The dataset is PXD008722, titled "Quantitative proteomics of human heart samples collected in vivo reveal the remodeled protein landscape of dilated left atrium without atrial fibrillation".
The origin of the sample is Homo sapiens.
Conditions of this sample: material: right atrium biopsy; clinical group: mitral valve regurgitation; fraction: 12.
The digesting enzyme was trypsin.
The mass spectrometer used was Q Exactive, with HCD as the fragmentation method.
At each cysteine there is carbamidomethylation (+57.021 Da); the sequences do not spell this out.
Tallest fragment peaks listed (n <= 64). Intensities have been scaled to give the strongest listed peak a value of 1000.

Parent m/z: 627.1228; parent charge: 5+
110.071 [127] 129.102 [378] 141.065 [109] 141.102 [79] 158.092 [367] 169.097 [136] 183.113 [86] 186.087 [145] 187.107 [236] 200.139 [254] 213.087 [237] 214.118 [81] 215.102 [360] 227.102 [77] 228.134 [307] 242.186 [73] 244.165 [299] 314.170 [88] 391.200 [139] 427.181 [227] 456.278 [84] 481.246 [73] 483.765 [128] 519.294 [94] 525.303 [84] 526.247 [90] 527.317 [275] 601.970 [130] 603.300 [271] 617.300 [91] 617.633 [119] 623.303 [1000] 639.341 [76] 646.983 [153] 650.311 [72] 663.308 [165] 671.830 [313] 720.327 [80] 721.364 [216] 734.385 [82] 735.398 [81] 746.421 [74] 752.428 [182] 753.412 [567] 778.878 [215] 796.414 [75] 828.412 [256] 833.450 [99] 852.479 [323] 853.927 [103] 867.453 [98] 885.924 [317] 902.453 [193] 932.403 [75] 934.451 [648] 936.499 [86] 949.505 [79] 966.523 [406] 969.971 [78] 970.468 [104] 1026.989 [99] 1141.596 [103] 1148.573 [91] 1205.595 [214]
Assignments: 244.17 y2 +PK, 391.20 y3 +M(ox), 519.29 y4 +K, 746.42 y6 +NL, 936.50 y7 +W(kyn), 1148.57 y9 +PD, 1205.60 y10 +G, 603.30 y10++, 671.83 y11++ +H, 721.36 y12++ +V, 481.25 y12+++, 778.88 y13++ +D, 828.41 y14++ +V, 885.92 y15++ +D, 934.45 y16++ +P, 623.30 y16+++, 969.97 y17++ +A, 646.98 y17+++, 1026.99 y18++ +N, 215.10 b2 +VD, 456.28 b4 +IK, 527.32 b5 +A, 753.41 b7 +PE, 852.48 b8 +V, 966.52 b9 +N, 483.77 b9++, 129.10 y1-H2O, 1141.60 y10-CH4SO, 796.41 y14-CH4SO++, 853.93 y15-CH4SO++, 902.45 y16-CH4SO++, 735.40 b7-H2O, 949.51 b9-NH3, 187.11 a2, 141.10 int(AP-CO), 158.09 int(NA-CO), 169.10 int(AP), 186.09 int(NA), 200.14 int(KA), 213.09 int(PD), 214.12 int(VN), 227.10 int(PE), 228.13 int(NL), 242.19 int(IK), 314.17 int(VDV), 427.18 int(PDVD), 526.25 int(PDVDV), 663.31 int(PDVDVH), 110.07 imm. H, 970.47 y17++ iso1
Match: VDIKAPEVNLNAPDVDVHGPDW(kyn)NLKM(ox)PK (confidence 0.90)
Mods: oxidation to kynurenine on W22 and oxidation on M26
Calculated mass: 3130.5757 Da
Matched intensity: 88%
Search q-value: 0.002
Protein match: Neuroblast differentiation-associated protein AHNAK (AHNAK, Q09666)
Protein positions: 3449-3476
Species: Homo sapiens
Measured neutral mass: 3130.578 Da
Residues the ladder does not order: V1-D2, I3-K4, P6-E7, P20-D21, N23-L24, P27-K28